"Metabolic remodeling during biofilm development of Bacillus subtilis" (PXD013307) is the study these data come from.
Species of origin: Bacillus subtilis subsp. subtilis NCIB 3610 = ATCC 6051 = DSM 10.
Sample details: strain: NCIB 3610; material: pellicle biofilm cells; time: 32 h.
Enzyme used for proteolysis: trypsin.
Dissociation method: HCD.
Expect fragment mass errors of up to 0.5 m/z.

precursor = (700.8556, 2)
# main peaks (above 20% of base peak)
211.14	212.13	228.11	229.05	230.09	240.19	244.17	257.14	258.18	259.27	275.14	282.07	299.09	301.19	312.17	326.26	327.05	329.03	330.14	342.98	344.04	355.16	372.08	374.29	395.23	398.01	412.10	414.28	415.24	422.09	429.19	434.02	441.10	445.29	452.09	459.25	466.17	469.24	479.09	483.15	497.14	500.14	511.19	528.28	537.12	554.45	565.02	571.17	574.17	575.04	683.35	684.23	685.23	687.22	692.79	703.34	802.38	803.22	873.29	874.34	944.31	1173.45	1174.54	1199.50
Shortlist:
1. LNDNAAVQ(deam)EAVQK 98%
Modified residues: deamidation on Q8
Chemical formula: C58H97N17O23
Theoretical neutral mass: 1399.6943 Da
Precursor error: +1.7 ppm
Order not fixed by the main ion series: L1-N2, Q12-K13
Labelled peaks: y2 (275.14), y3 (374.29), y4 (445.29), y5 (574.17), y6 (703.34), y7 (802.38), y8 (873.29), y9 (944.31), y11 (1173.45), b2 (228.11), b3 (342.98), b5 (528.28), y2-H2O (257.14), b2-NH3 (211.14), b3-NH3 (326.26), b5-NH3 (511.19), y5+i (575.04), y7+i (803.22), y8+i (874.34), y11+i (1174.54)